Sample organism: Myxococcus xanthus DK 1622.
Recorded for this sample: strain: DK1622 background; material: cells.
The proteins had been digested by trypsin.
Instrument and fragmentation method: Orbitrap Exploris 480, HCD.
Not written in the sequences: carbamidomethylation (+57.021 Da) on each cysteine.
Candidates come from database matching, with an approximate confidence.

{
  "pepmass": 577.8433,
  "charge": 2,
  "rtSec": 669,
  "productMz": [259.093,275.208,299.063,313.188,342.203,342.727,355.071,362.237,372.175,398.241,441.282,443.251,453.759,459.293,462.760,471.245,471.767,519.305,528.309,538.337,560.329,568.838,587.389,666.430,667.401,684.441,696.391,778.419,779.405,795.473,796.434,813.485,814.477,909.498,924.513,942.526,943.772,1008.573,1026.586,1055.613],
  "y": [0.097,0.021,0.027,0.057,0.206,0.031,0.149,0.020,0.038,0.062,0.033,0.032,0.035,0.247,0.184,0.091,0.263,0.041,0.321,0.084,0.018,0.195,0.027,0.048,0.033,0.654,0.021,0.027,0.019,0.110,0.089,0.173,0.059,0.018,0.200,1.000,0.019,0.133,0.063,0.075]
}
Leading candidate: VIEEPKPSKK
Probability: 99%
Other possibilities: n/a
Molecular formula: C52H91N13O16 | Mass error: +1.2 ppm | Share of listed intensity explained: 89% | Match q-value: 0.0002 | Protein's organism: Myxococcus xanthus | Observed mass: 1153.672 Da | Termini: one end was not made by the enzyme
Annotation:
- 259.093: int(EE)
- 275.208: y2
- 313.188: int(KPS)
- 342.203: b3
- 342.727: y6²⁺
- 362.237: y3
- 372.175: int(IEE)
- 398.241: y7-H2O²⁺
- 441.282: y4-H2O
- 443.251: a4
- 459.293: y4
- 462.760: y8-H2O²⁺
- 471.245: b4
- 471.767: y8²⁺
- 519.305: y9-H2O²⁺
- 528.309: y9²⁺
- 538.337: int(PKPSK)
- 568.838: precursor-H2O²⁺
- 587.389: y5
- 666.430: y6-H2O
- 684.441: y6
- 696.391: b6
- 795.473: y7-H2O
- 813.485: y7
- 924.513: y8-H2O
- 942.526: y8
- 1008.573: b9
- 1055.613: y9